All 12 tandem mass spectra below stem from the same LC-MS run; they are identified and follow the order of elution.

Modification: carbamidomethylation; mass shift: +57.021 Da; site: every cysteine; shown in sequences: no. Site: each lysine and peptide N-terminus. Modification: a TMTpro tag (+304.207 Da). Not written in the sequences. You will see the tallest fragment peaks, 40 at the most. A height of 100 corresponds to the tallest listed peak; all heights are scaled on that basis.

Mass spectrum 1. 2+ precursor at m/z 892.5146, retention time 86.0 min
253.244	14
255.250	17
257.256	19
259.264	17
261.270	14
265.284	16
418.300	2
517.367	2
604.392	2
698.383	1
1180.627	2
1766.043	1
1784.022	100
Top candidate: IVSPSGAAVSCK (confidence 0.90)
Intensity explained: 53%
Identified fragments: 698.383 -> y3 | 1180.627 -> y9 | 418.300 -> b1 | 517.367 -> b2 | 604.392 -> b3 | 1784.022 -> prec

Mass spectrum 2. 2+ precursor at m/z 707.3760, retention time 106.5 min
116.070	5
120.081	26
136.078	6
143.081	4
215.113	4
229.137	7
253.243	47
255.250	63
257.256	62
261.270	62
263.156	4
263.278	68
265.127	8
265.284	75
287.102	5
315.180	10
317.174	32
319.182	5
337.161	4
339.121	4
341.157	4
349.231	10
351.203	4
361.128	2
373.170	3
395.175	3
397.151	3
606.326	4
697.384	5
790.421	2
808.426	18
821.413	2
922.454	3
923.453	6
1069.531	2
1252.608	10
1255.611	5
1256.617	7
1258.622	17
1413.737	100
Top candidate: WDQSTFLGR (confidence 0.90)
Intensity explained: 24%
Identified fragments: 808.426 -> y7 | 923.453 -> y8 | 606.326 -> b2 | 821.413 -> b4 | 922.454 -> b5 | 1069.531 -> b6 | 215.113 -> y2-NH3 | 790.421 -> y7-H2O | 1413.737 -> prec | 120.081 -> Imm-F

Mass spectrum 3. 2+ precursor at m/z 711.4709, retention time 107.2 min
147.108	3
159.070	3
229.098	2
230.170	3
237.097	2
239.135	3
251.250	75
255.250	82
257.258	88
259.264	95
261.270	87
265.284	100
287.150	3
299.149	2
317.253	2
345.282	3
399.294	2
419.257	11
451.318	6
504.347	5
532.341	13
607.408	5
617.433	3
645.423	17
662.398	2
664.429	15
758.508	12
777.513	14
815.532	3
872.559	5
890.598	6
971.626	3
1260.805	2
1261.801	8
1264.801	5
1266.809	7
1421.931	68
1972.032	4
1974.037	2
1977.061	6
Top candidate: NIILGGVK (confidence 0.99)
Intensity explained: 24%
Identified fragments: 451.318 -> y1 | 607.408 -> y3 | 664.429 -> y4 | 777.513 -> y5 | 890.598 -> y6 | 419.257 -> b1 | 532.341 -> b2 | 645.423 -> b3 | 758.508 -> b4 | 815.532 -> b5 | 872.559 -> b6 | 971.626 -> b7 | 504.347 -> a2 | 617.433 -> a3 | 1421.931 -> prec

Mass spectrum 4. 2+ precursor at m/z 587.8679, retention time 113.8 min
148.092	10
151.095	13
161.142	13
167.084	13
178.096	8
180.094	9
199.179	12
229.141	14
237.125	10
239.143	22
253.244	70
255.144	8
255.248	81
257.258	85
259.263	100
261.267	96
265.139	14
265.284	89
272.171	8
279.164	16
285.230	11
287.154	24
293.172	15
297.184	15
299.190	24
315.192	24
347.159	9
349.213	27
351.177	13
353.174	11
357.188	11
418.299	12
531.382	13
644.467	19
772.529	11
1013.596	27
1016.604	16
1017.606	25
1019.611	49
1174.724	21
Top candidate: LILQMPR (confidence 0.85)
Intensity explained: 9%
Identified fragments: 272.171 -> y2 | 418.299 -> b1 | 531.382 -> b2 | 644.467 -> b3 | 772.529 -> b4 | 255.144 -> y2-NH3 | 1174.724 -> prec

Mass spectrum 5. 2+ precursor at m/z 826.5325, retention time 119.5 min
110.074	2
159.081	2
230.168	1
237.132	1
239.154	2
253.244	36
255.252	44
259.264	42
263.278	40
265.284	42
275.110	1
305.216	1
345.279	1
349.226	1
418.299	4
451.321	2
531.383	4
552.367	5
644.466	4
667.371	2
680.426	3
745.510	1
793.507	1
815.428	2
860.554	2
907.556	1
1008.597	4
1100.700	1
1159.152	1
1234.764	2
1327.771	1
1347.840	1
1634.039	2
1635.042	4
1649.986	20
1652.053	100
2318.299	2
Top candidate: ILLTNIQTK (confidence 0.90)
Intensity explained: 35%
Identified fragments: 451.321 -> y1 | 552.367 -> y2 | 680.426 -> y3 | 793.507 -> y4 | 907.556 -> y5 | 1008.597 -> y6 | 1234.764 -> y8 | 418.299 -> b1 | 531.383 -> b2 | 644.466 -> b3 | 745.510 -> b4 | 1100.700 -> b7 | 1652.053 -> prec | 305.216 -> intact tag

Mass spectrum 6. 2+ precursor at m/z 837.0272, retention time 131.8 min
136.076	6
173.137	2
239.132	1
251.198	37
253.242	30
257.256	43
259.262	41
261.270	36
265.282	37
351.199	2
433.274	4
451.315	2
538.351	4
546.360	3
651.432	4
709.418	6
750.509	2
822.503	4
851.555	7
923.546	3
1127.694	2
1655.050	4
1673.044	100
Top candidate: QLYLTVLSK (confidence 0.90)
Intensity explained: 39%
Identified fragments: 451.315 -> y1 | 538.351 -> y2 | 651.432 -> y3 | 750.509 -> y4 | 851.555 -> y5 | 1127.694 -> y7 | 433.274 -> b1 | 546.360 -> b2 | 709.418 -> b3 | 822.503 -> b4 | 923.546 -> b5 | 1673.044 -> prec | 136.076 -> Imm-Y

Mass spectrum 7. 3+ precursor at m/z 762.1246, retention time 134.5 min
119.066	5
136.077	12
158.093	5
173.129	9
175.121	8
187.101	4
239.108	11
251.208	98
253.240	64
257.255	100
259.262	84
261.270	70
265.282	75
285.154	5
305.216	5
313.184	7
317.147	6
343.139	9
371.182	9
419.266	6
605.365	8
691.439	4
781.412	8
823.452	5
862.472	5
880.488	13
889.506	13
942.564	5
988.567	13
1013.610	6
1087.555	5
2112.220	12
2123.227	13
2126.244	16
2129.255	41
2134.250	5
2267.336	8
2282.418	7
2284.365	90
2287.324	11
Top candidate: NVSLGNVLAVAYATKR (confidence 0.90)
Intensity explained: 19%
Identified fragments: 175.121 -> y1 | 942.564 -> y5 | 1013.610 -> y6 | 605.365 -> b3 | 889.506 -> b6 | 988.567 -> b7 | 158.093 -> y1-NH3 | 691.439 -> y3-NH3 | 2284.365 -> prec | 136.077 -> Imm-Y | 305.216 -> intact tag

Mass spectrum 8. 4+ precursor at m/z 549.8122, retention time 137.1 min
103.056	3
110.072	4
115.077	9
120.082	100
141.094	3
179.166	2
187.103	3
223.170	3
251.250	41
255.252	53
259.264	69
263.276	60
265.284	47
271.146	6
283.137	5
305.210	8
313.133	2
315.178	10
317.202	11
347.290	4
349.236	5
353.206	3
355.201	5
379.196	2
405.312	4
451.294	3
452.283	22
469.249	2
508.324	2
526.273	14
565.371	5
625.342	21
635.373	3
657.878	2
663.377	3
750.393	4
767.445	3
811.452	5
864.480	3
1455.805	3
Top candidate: FISDKDASVVGFFR (confidence 0.99)
Intensity explained: 34%
Identified fragments: 469.249 -> y3 | 526.273 -> y4 | 625.342 -> y5 | 811.452 -> y7 | 452.283 -> b1 | 565.371 -> b2 | 657.878 -> b6(2+) | 864.480 -> b11(2+) | 1455.805 -> b8-NH3 | 750.393 -> int(SDKD) | 120.082 -> Imm-F | 305.210 -> intact tag

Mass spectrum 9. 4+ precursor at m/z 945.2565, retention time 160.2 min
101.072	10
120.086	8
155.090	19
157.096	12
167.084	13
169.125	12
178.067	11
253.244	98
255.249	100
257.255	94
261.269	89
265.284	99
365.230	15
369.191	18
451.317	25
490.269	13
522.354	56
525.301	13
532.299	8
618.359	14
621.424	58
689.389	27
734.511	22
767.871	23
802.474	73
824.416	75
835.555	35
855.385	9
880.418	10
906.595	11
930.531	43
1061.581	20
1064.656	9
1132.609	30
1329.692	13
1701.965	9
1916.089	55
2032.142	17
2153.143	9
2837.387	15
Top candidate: ANQAIQMACQNLVDPGSSPSQVLSAATIVAK (confidence 0.90)
Intensity explained: 36%
Identified fragments: 451.317 -> y1 | 522.354 -> y2 | 621.424 -> y3 | 734.511 -> y4 | 835.555 -> y5 | 906.595 -> y6 | 1064.656 -> y8 | 2032.142 -> y18 | 618.359 -> b3 | 689.389 -> b4 | 802.474 -> b5 | 930.531 -> b6 | 1061.581 -> b7 | 1132.609 -> b8 | 525.301 -> int(PSQVL) | 101.072 -> Imm-Q

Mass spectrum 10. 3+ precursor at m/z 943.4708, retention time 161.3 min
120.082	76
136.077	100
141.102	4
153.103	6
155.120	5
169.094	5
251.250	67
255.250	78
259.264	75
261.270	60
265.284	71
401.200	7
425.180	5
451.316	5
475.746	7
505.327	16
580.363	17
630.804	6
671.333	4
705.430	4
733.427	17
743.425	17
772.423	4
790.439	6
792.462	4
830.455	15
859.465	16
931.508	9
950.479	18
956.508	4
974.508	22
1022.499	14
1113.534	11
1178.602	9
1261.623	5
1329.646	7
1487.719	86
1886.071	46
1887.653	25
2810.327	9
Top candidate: SLPMGCYFNIYGFGSSYEK (confidence 0.99)
Intensity explained: 45%
Identified fragments: 451.316 -> y1 | 580.363 -> y2 | 743.425 -> y3 | 830.455 -> y4 | 974.508 -> y6 | 1178.602 -> y8 | 671.333 -> y9(2+) | 505.327 -> b2 | 733.427 -> b4 | 790.439 -> b5 | 950.479 -> b6 | 1113.534 -> b7 | 1487.719 -> b10 | 956.508 -> y6-H2O | 772.423 -> b5-H2O | 705.430 -> a4 | 425.180 -> int(YFN) | 120.082 -> Imm-F | 136.077 -> Imm-Y

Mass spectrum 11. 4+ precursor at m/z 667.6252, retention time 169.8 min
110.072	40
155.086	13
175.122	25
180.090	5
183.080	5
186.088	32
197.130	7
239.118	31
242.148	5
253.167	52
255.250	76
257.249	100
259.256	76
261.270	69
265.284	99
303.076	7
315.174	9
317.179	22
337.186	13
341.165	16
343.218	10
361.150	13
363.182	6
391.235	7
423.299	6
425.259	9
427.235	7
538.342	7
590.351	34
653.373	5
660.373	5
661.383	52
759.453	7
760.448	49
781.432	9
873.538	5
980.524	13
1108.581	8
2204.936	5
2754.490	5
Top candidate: LGDAVILGAGQLFQAQQDLLHR (confidence 0.99)
Intensity explained: 30%
Identified fragments: 175.122 -> y1 | 425.259 -> y3 | 538.342 -> y4 | 653.373 -> y5 | 781.432 -> y6 | 980.524 -> y8 | 1108.581 -> y9 | 590.351 -> b3 | 661.383 -> b4 | 760.448 -> b5 | 873.538 -> b6 | 186.088 -> int(GAG) | 242.148 -> int(LGA) | 110.072 -> Imm-H

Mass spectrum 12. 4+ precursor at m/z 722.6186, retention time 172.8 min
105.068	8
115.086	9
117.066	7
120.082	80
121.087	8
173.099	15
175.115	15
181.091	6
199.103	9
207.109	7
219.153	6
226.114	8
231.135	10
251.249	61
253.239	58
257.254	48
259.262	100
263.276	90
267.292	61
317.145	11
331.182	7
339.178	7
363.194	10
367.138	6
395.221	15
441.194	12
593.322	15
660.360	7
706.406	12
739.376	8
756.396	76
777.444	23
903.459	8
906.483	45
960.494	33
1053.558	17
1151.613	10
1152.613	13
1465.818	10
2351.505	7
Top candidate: NSSLAEFVQSLSQTMGFPQDQIR (confidence 0.90)
Intensity explained: 36%
Identified fragments: 756.396 -> y6 | 903.459 -> y7 | 960.494 -> y8 | 593.322 -> b3 | 706.406 -> b4 | 777.444 -> b5 | 906.483 -> b6 | 1053.558 -> b7 | 1152.613 -> b8 | 739.376 -> y6-NH3 | 317.145 -> int(SQT) | 120.082 -> Imm-F | 121.087 -> Imm-F isotope

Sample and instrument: Organism(s): Cricetulus griseus. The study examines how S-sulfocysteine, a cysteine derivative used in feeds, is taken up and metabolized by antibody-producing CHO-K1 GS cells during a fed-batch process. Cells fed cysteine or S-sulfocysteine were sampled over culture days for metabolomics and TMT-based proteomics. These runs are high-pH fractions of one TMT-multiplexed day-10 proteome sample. Digestion was done with trypsin. Tandem mass spectra were obtained on timsTOF Pro.